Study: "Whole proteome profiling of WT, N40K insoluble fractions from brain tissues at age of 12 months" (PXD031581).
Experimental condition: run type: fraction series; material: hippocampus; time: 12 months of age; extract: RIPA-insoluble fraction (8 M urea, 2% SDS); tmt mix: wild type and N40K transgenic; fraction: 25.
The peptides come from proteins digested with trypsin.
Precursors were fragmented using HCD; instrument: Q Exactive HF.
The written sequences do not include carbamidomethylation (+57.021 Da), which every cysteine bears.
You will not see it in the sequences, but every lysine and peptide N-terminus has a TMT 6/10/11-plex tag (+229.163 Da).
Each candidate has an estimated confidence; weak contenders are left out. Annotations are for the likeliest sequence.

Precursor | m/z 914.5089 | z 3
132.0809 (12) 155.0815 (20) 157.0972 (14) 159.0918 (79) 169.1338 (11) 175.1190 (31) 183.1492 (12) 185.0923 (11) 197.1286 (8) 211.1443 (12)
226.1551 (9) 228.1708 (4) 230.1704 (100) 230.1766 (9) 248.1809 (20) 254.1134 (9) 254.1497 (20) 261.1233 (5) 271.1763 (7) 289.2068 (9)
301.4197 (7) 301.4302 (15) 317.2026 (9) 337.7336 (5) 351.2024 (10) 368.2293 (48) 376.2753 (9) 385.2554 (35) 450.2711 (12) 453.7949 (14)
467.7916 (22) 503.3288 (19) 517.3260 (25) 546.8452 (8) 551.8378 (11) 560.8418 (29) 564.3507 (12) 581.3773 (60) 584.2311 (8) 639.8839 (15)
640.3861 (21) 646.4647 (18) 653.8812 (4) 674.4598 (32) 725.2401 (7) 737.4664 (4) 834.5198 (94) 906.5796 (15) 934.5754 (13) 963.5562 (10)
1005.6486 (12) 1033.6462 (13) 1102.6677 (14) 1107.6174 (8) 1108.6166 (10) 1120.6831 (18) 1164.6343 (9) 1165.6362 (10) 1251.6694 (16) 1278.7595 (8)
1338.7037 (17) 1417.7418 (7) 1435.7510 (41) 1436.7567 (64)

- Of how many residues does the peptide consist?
  22 residues long.

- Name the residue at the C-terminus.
  R = arginine.

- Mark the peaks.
  155.0815: PG internal
157.0972: GV internal
159.0918: Imm-W
169.1338: VP-CO internal
175.1190: y(1)
183.1492: PL-CO internal
185.0923: PS internal
197.1286: VP internal
211.1443: PL internal
230.1704: intact tag
254.1497: PGV internal
261.1233: PY internal
271.1763: y(2)-NH3
289.2068: a(1)
317.2026: b(1)
337.7336: b(2)(2+)
351.2024: PGVP internal
368.2293: y(3)-NH3
385.2554: y(3)
450.2711: PGVPV internal
467.7916: b(4)(2+)
517.3260: b(5)(2+)
551.8378: b(6)-H2O(2+)
560.8418: b(6)(2+)
564.3507: y(5)-NH3
581.3773: y(5)
646.4647: a(2)
653.8812: b(7)(2+)
674.4598: b(2)
737.4664: y(7)
834.5198: y(8)
906.5796: a(4)
934.5754: b(4)
963.5562: y(9)
1005.6486: a(5)
1033.6462: b(5)
1102.6677: b(6)-H2O
1107.6174: y(11)
1108.6166: y(11) 13C
1120.6831: b(6)
1164.6343: y(12)
1165.6362: y(12) 13C
1251.6694: y(13)
1338.7037: y(14)
1417.7418: y(15)-H2O
1435.7510: y(15)
1436.7567: y(15) 13C

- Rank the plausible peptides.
  SKPYVSWPSSGGSEPGVPVPLR
Chance of being right: 0.99
Could also be: nothing close

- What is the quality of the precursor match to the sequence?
  Compared with the calculated m/z (914.5057), the error amounts to +3.5 ppm.

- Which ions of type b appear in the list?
  b1, b2, b4, b5, b6 and b7.

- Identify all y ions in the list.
  y1, y3, y5, y7, y8, y9, y11, y12, y13, y14 and y15.